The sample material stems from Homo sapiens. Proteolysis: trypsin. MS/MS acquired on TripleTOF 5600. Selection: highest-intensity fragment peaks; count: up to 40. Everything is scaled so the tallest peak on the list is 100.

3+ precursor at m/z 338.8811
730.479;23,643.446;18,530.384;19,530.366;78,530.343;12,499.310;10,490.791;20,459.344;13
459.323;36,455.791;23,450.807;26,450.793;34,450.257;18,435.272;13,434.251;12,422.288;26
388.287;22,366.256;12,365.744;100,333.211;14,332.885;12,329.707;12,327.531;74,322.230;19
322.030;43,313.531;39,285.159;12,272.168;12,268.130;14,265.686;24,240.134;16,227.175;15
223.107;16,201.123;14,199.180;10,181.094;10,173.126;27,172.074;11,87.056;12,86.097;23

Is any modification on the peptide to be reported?
Negative.

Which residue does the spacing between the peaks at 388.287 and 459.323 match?
The spacing comes out at 71.036. That corresponds to alanine (A), residue mass 71.037.

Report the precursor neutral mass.
With 1.00728 as the proton mass, (m/z − 1.00728) × 3 = 1013.621 Da.

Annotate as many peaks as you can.
m/z 388.29: y3 +LKK
m/z 459.32: y4 +A
m/z 530.37: y5 +A
m/z 265.69: y5++
m/z 643.45: y6 +L
m/z 322.23: y6++
m/z 730.48: y7 +S
m/z 365.74: y7++
m/z 422.29: y8++ +L
m/z 450.79: y9++ +G
m/z 172.07: b2 +NG
m/z 285.16: b3 +L
m/z 268.13: b3-NH3
m/z 87.06: a1
m/z 333.21: parent-NH3+++
m/z 201.12: internal LS
m/z 86.10: immonium L/I

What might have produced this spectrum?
{"NGLSLAALKK": "99%"}

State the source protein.
Histone H1.5 (H1-5, P16401), residues 58 to 67.